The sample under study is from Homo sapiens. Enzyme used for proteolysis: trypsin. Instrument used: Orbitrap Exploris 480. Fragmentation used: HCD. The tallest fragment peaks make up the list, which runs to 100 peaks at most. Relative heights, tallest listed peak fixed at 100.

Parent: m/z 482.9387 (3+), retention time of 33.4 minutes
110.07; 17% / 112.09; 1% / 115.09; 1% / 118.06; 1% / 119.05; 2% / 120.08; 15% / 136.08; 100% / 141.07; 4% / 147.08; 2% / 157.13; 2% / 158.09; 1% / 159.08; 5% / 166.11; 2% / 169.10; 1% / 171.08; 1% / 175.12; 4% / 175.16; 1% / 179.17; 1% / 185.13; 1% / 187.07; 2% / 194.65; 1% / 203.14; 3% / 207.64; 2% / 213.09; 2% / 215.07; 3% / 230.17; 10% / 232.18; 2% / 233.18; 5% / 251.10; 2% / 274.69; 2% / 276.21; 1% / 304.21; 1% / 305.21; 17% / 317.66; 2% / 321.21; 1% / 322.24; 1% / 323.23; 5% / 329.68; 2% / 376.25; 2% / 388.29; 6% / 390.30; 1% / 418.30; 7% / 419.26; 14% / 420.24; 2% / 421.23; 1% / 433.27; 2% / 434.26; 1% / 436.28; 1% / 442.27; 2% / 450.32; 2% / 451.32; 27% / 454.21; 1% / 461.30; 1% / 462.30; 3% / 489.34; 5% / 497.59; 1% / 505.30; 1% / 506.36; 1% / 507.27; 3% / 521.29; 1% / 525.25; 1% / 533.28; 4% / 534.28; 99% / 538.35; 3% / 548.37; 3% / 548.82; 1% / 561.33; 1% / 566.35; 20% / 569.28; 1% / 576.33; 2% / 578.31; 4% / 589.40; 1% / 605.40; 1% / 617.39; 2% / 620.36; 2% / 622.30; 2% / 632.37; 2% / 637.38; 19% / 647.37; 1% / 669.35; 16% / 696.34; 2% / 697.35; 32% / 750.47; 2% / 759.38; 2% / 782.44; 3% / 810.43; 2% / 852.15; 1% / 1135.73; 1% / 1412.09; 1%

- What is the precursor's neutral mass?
  Applying (m/z − 1.00728) × 3 yields 1445.794 Da.

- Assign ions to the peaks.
  136.08 [immonium Y] | 157.13 [internal-LA-CO] | 159.08 [internal-AD-CO] | 185.13 [internal-LA] | 187.07 [internal-AD] | 305.21 [whole tag] | 419.26 [b1] | 451.32 [y1] | 534.28 [b2] | 566.35 [y2] | 620.36 [y3-NH3] | 637.38 [y3] | 669.35 [a3] | 697.35 [b3] | 750.47 [y4] | 782.44 [a4] | 810.43 [b4]

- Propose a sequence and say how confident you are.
  (tmtpro)-NDYLADK(tmtpro) (prob. 99%)

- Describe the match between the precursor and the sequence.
  Compared with the calculated m/z (482.9410), the error amounts to -4.7 ppm.

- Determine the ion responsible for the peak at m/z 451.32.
  mz=451.32; ion=y1; description=the last residue (K), charge 1+

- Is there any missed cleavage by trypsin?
  Missed cleavages: none.

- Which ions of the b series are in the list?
  b1, b2, b3 and b4.